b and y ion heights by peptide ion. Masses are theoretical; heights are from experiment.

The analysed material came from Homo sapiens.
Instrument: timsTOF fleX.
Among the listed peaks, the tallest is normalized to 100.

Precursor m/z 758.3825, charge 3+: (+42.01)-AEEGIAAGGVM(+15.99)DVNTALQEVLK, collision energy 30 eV
• 243.098 -> I=45 "b2"
• 372.140 -> I=54 "b3"
• 429.162 -> I=100 "b4"
• 542.246 -> I=57 "b5"
• 613.283 -> I=86 "b6"
• 616.366 -> I=27 "y5"
• 684.320 -> I=41 "b7"
• 688.858 -> I=36 "y12 2+"
• 729.451 -> I=60 "y6"
• 738.392 -> I=38 "y13 2+"
• 741.341 -> I=12 "b8"
• 766.903 -> I=31 "y14 2+"
• 795.414 -> I=38 "y15 2+"
• 798.363 -> I=31 "b9"
• 800.488 -> I=48 "y7"
• 830.932 -> I=31 "y16 2+"
• 866.451 -> I=48 "y17 2+"
• 901.535 -> I=41 "y8"
• 922.993 -> I=40 "y18 2+"
• 951.504 -> I=31 "y19 2+"
• 1015.578 -> I=29 "y9"
• 1114.647 -> I=8 "y10"
• 1532.799 -> I=45 "y14"

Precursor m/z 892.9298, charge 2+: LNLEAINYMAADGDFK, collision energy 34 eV
• 228.134 -> I=34 "b2"
• 294.181 -> I=23 "y2"
• 341.218 -> I=33 "b3"
• 409.208 -> I=24 "y3"
• 466.230 -> I=19 "y4"
• 470.261 -> I=53 "b4"
• 541.298 -> I=75 "b5"
• 581.257 -> I=56 "y5"
• 652.294 -> I=68 "y6"
• 654.382 -> I=91 "b6"
• 723.331 -> I=68 "y7"
• 768.425 -> I=18 "b7"
• 854.371 -> I=53 "y8"
• 931.488 -> I=22 "b8"
• 1017.435 -> I=34 "y9"
• 1062.529 -> I=22 "b9"
• 1131.478 -> I=100 "y10"
• 1133.566 -> I=22 "b10"
• 1204.603 -> I=16 "b11"
• 1244.562 -> I=23 "y11"
• 1315.599 -> I=25 "y12"
• 1319.630 -> I=4 "b12"
• 1376.651 -> I=2 "b13"
• 1444.641 -> I=29 "y13"
• 1491.678 -> I=4 "b14"
• 1557.725 -> I=8 "y14"

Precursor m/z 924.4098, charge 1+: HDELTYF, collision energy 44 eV
• 329.150 -> I=15 "y2"
• 382.136 -> I=17 "b3"
• 495.220 -> I=100 "b4"
• 596.267 -> I=52 "b5"
• 759.331 -> I=48 "b6"

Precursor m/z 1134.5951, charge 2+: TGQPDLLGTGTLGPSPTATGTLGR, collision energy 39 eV
• 503.294 -> I=67 "y5"
• 612.299 -> I=65 "b6"
• 725.383 -> I=100 "b7"
• 1114.585 -> I=64 "y12"
• 1154.605 -> I=67 "b12"

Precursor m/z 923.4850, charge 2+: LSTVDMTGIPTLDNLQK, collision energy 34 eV
• 502.298 -> I=88 "y4"
• 516.266 -> I=66 "b5"
• 617.325 -> I=37 "y5"
• 748.355 -> I=39 "b7"
• 805.376 -> I=64 "b8"
• 831.457 -> I=34 "y7"
• 918.460 -> I=100 "b9"
• 928.510 -> I=53 "y8"
• 1041.594 -> I=63 "y9"
• 1098.615 -> I=47 "y10"
• 1199.663 -> I=76 "y11"
• 1445.730 -> I=30 "y13"

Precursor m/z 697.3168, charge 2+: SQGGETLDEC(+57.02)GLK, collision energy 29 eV
• 260.197 -> I=69 "y2"
• 459.183 -> I=76 "b5"
• 721.319 -> I=100 "y6"
• 834.403 -> I=22 "y7"
• 935.450 -> I=41 "y8"
• 1064.493 -> I=39 "y9"
• 1121.514 -> I=34 "y10"
• 1178.536 -> I=42 "y11"

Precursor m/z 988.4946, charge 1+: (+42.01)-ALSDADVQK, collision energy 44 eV
• 275.171 -> I=100 "y2"
• 374.240 -> I=69 "y3"
• 429.198 -> I=89 "b4"
• 560.304 -> I=51 "y5"
• 615.262 -> I=64 "b6"
• 714.330 -> I=55 "b7"
• 762.363 -> I=11 "y7"
• 875.447 -> I=58 "y8"